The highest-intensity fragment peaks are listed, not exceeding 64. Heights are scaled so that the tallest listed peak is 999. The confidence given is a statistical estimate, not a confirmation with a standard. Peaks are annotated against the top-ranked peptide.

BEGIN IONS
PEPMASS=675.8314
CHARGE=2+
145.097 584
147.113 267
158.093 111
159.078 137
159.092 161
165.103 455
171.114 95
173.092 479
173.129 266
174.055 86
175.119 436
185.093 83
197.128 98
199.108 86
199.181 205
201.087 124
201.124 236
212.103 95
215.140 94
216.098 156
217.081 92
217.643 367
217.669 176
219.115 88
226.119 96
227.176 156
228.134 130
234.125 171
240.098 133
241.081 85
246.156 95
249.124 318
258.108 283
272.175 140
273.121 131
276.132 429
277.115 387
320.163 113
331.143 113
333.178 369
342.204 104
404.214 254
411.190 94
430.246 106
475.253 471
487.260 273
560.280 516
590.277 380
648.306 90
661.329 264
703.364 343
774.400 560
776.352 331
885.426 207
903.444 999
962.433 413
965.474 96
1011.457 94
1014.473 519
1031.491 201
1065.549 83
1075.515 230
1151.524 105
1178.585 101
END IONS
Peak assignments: none made
Candidate: no peptide assigned

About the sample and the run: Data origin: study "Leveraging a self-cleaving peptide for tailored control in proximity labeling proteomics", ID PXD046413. Sampled organism(s): Homo sapiens. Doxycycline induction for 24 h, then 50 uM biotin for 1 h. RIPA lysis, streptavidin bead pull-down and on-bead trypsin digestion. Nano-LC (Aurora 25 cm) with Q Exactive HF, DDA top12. Conditions of this sample: material: cells; extract: streptavidin pull-down of biotinylated proteins. The proteins underwent trypsin digestion. Acquisition instrument: Q Exactive HF. Fragments with a clear isotope pattern were recalculated as singly charged ions.